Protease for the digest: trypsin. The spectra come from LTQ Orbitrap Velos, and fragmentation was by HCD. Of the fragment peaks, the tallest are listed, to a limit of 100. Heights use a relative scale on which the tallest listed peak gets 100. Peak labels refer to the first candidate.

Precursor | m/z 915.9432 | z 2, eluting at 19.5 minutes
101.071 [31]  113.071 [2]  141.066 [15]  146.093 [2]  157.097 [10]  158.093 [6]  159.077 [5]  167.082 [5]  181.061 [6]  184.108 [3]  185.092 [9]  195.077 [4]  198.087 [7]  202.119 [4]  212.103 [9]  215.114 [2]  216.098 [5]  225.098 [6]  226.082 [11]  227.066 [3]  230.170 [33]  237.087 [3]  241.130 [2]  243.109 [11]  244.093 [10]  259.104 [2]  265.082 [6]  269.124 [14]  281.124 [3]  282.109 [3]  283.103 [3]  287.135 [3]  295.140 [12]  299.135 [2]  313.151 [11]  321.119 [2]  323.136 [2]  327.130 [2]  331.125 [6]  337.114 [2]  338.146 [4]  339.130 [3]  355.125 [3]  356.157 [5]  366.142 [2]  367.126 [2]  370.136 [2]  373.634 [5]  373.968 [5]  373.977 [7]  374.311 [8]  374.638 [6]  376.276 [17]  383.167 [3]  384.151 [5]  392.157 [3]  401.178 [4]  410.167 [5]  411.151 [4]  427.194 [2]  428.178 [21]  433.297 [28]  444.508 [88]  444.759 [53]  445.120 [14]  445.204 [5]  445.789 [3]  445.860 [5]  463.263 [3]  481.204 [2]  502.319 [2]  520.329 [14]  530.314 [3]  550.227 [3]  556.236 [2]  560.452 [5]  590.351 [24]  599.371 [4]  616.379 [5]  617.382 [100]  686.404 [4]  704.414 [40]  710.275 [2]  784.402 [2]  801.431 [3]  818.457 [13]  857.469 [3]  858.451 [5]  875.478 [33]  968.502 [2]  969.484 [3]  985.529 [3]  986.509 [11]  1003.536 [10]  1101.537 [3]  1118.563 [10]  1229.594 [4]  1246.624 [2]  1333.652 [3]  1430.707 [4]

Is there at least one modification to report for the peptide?
Yes, modified as follows: a TMT 6/10/11-plex tag on K16.

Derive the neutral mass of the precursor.
Neutral mass: 1829.872 Da; formula: (m/z − 1.00728) × 2.

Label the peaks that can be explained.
{"376.276": "y1 +K(tmt)", "433.297": "y2 +G", "520.329": "y3 +S", "617.382": "y4 +P", "704.414": "y5 +S", "818.457": "y6 +N", "875.478": "y7 +G", "1003.536": "y8 +Q", "1118.563": "y9 +D", "1246.624": "y10 +Q", "1333.652": "y11 +S", "1430.707": "y12 +P", "159.077": "b2 +GT", "287.135": "b3 +Q", "401.178": "b4 +N", "502.319": "y3-H2O", "599.371": "y4-H2O", "686.404": "y5-H2O", "801.431": "y6-NH3", "857.469": "y7-H2O", "858.451": "y7-NH3", "985.529": "y8-H2O", "986.509": "y8-NH3", "1101.537": "y9-NH3", "1229.594": "y10-NH3", "141.066": "b2-H2O", "269.124": "b3-H2O", "383.167": "b4-H2O", "384.151": "b4-NH3", "481.204": "b5-NH3", "157.097": "internal-PS-CO", "167.082": "internal-PS-H2O", "184.108": "internal-NP-CO", "185.092": "internal-PS", "198.087": "internal-SQ-H2O", "212.103": "internal-NP", "215.114": "internal-QN-CO", "216.098": "internal-SQ", "243.109": "internal-QN", "244.093": "internal-QD", "259.104": "internal-GNS", "281.124": "internal-NPS-H2O", "295.140": "internal-PSQ-H2O", "299.135": "internal-NPS", "313.151": "internal-PSQ", "331.125": "internal-SQD", "356.157": "internal-GNSP", "427.194": "internal-QNPS", "428.178": "internal-PSQD", "556.236": "internal-PSQDQ", "101.071": "Q immonium", "230.170": "intact tag"}

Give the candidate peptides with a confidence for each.
GTQNPSQDQGNSPSGK(tmt) (confidence 0.99)